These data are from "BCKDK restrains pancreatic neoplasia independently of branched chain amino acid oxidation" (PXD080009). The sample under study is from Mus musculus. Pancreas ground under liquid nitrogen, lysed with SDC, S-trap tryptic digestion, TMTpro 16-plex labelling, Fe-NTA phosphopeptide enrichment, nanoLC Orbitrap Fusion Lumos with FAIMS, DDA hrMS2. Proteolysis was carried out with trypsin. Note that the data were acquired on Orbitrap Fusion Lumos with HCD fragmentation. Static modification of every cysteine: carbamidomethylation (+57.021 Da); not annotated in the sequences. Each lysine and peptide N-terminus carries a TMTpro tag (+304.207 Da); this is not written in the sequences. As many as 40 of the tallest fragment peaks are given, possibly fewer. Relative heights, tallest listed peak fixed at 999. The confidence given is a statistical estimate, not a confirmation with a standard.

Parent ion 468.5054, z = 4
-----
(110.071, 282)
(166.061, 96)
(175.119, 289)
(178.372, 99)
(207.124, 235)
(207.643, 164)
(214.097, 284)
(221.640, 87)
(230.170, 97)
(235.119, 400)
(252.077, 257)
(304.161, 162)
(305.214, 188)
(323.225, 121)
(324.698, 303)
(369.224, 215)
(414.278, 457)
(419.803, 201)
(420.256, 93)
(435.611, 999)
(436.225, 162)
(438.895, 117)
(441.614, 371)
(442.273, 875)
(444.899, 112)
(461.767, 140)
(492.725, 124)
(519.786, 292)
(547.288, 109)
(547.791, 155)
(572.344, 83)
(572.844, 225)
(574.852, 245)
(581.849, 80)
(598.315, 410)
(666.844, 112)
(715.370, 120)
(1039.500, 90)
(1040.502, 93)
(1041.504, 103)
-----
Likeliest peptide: HPHTGDGKEER (confidence 0.99)
Modified residues: only the fixed ones
Intensity explained: 37%
Cleavages seen: 7 of 10
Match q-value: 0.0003
Residues the ladder does not order: G5-D6, G7-E9
Labelled peaks: b1 442.27, a1 414.28, y8 2+ 598.32, y1 175.12, imm(H) 110.07, cleaved tag 305.21, y2 304.16, y7 2+ 547.79, y5 2+ 461.77, y10 2+ 715.37, y9 3+ 444.90, y9 2+ 666.84, b1 2+ 221.64